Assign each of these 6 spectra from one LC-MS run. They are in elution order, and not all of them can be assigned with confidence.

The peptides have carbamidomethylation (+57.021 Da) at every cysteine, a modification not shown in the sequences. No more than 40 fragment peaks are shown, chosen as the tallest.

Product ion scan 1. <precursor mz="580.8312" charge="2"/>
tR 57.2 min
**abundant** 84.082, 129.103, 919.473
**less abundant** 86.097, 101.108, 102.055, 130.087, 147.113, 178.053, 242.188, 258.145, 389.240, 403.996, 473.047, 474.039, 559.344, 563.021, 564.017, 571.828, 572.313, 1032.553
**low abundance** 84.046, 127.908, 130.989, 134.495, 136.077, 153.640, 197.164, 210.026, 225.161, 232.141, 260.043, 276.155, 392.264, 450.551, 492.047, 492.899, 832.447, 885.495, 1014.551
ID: KLSGTN(+0.98)AVLEK, very likely, 95%
PTMs: deamidation on N6
Mass error: +2.6 ppm
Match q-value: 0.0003
Protein's organism: Saccharomyces cerevisiae
Order not fixed by the main ion series: G4-N6, A7-V8
Identified fragments:
y1 +K	147.113
y2 +E	276.155
y3 +L	389.240
y5 +AV	559.344
y8 +GTN(+0.98)	832.447
y9 +S	919.473
y10 +L	1032.553
b2 +KL	242.188
b9	885.495
b10 +E	1014.551
y1-H2O	129.103
y1-NH3	130.087
y2-H2O	258.145
b2-NH3	225.161
a1	101.108
prec-H2O²⁺	571.828
prec-NH3²⁺	572.313
E-H2O immonium	84.046
K-NH3 immonium	84.082
L/I immonium	86.097
E immonium	102.055

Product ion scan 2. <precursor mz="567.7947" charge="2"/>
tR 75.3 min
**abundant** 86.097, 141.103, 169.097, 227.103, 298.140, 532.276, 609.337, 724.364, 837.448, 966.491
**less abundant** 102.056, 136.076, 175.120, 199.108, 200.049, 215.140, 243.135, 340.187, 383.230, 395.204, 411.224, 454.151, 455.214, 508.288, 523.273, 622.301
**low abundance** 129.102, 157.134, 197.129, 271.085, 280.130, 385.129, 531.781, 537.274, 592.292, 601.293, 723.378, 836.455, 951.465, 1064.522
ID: APEIN(+0.98)TIGYR, near certain, 99%
PTMs: deamidation on N5
Mass error: +2.8 ppm
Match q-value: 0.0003
Protein's organism: Saccharomyces cerevisiae
Order not fixed by the main ion series: G8-Y9
Identified fragments:
y1 +R	175.120
y3 +GY	395.204
y4 +I	508.288
y5 +T	609.337
y6 +N(+0.98)	724.364
y7 +I	837.448
y8 +E	966.491
y9²⁺ +P	532.276
b2 +AP	169.097
b3 +E	298.140
b4 +I	411.224
y9-H2O²⁺	523.273
b3-H2O	280.130
a2	141.103
a4	383.230
TI-H2O internal	197.129
PE-CO internal	199.108
TI internal	215.140
PE internal	227.103
EI internal	243.135
PEI internal	340.187
PEIN(+0.98) internal	455.214
L/I immonium	86.097
E immonium	102.056
Y immonium	136.076

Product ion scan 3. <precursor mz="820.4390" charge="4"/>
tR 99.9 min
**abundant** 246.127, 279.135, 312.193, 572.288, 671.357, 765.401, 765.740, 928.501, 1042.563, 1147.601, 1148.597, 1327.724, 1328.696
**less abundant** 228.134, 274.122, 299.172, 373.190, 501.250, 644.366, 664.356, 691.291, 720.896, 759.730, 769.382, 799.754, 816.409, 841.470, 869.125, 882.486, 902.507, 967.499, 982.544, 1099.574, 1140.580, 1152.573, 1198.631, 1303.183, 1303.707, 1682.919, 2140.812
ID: CIVQAVPLTPNCQILQLPNVDKEHFITK as its M+3 isotope, likely, 65% or CIVQAVPLTPN(+0.98)CQILQLPNVDKEHFITK as its M+2 isotope, long shot, 15% or CIVQAVPLTPNCQ(+0.98)ILQLPNVDKEHFITK as its M+2 isotope, long shot, 10%
Protein's organism: Saccharomyces cerevisiae
Identified fragments (best match):
y7	902.507
y11	1327.724
y11²⁺	664.356
y12²⁺ +L	720.896
y14²⁺ +LQ	841.470
y19²⁺	1147.601
y19³⁺	765.401
y22²⁺ +PLT	1303.183
y22³⁺	869.125
b2 +CI	274.122
b3 +V	373.190
b4 +Q	501.250
b5 +A	572.288
b6 +V	671.357
b9 +PLT	982.544
y9-NH3	1099.574
a2	246.127
VQ internal	228.134
VQA internal	299.172
PLT internal	312.193
y19³⁺+i	765.740

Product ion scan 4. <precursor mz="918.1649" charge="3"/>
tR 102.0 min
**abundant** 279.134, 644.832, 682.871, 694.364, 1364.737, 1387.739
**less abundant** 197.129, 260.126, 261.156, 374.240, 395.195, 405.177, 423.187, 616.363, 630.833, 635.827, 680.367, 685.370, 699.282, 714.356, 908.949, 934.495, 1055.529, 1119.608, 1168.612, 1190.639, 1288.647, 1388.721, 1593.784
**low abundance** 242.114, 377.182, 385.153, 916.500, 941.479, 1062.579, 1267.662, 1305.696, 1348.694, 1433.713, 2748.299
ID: LPLHDKETPEGAVPVINNLFQTYR as its M+1 isotope, very likely, 90%
PTMs: none
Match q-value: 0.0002
Protein's organism: Saccharomyces cerevisiae
Order not fixed by the main ion series: L1-T8, P9-A12, N18-L19, F20-R24
Identified fragments:
y5	714.356
y7 +NL	941.479
y8 +N	1055.529
y9 +I	1168.612
y10 +V	1267.662
y11 +P	1364.737
y11²⁺	682.871
b8	934.495
b12	1288.647
b12²⁺	644.832
b13 +V	1387.739
b13²⁺	694.364
b8-H2O	916.500
b12-H2O²⁺	635.827
b13-H2O²⁺	685.370
VP internal	197.129
FQT internal	377.182

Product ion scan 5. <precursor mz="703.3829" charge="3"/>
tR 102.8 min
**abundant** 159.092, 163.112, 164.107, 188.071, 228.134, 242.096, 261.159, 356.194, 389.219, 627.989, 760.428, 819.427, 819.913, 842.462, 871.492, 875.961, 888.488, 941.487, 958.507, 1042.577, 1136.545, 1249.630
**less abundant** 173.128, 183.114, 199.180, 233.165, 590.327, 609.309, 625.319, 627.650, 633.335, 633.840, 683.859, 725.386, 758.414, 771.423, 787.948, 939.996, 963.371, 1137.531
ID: INQLFQIISDTGKDSEGLK as its M+2 isotope, very likely, 90%
PTMs: none
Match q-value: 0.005
Protein's organism: Saccharomyces cerevisiae
Order not fixed by the main ion series: I1-N2, F5-I7, S9-K19
Identified fragments:
y11	1136.545
y12 +I	1249.630
y12²⁺	625.319
y15²⁺ +FQI	819.427
y16²⁺ +L	875.961
y17²⁺ +Q	939.996
b2 +IN	228.134
b3 +Q	356.194
QLF internal	389.219

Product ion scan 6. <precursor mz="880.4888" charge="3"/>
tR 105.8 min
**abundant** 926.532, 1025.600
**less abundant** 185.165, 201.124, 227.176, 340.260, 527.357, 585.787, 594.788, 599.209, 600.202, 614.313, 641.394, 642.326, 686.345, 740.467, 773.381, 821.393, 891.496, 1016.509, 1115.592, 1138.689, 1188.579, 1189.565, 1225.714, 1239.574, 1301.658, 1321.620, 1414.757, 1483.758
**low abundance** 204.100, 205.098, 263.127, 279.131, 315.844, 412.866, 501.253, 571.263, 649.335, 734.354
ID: DKEIQSVASETLISIVN(+0.98)AVNPVAIK, very likely, 85%
PTMs: deamidation on N17
Mass error: +0.6 ppm
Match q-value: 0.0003
Protein's organism: Saccharomyces cerevisiae
Order not fixed by the main ion series: D1-Q5, S6-T11, N17-A18, P21-K25
Identified fragments:
y5	527.357
y6 +N	641.394
y7 +V	740.467
y9 +N(+0.98)A	926.532
y10 +V	1025.600
y11 +I	1138.689
y12 +S	1225.714
b5	614.313
b11	1188.579
b11²⁺	594.788
b12 +L	1301.658
b13 +I	1414.757
b11-H2O²⁺	585.787
b12-H2O²⁺	642.326
b14-H2O	1483.758
IS internal	201.124
LI internal	227.176

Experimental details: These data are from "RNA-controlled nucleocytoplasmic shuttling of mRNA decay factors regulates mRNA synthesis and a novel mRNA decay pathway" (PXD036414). Derived from Saccharomyces cerevisiae. FLAG-tagged Xrn1 interactome affinity purified from yeast, separated by SDS-PAGE, in-gel trypsin digestion, LC-MS/MS on Q Exactive. Conditions of this sample: treatment: anti-FLAG pull-down (bait Xrn1-FLAG); extract: SDS-PAGE in-gel tryptic digest. The protease here was trypsin. Run on Q Exactive, fragmented with HCD.